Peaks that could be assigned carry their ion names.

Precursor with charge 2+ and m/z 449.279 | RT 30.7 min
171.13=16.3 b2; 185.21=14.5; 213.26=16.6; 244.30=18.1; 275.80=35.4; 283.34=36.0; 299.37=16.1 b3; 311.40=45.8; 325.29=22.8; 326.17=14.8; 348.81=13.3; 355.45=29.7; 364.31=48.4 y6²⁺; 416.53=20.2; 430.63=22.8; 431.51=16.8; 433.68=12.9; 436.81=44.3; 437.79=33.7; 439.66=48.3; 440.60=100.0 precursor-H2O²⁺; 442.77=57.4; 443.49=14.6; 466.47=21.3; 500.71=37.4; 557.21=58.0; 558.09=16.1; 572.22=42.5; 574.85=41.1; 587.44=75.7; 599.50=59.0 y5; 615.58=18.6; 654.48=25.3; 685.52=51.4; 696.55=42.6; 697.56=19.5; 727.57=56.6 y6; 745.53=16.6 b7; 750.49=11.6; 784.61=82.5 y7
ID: IGQGYLIK[+6.0201] (95%)
PTMs: a heavy SILAC label on K8
Monoisotopic mass: 896.5427 Da
Intensity explained: 29%
Bond coverage: 4 of 7
Organism: Homo sapiens
Neutral mass: 896.543 Da
Order taken from the database: G4-I7

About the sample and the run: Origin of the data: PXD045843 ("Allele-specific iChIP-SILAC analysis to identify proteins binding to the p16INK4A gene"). Taxonomy: Homo sapiens. Experimental condition: strain: HCT116; material: cells; treatment: anti-FLAG immunoprecipitation (iChIP of p16INK4A locus). Proteins were proteolysed with trypsin. Instrument: LTQ Orbitrap Velos; fragmentation: CID. Fragment tolerance: 0.5 m/z.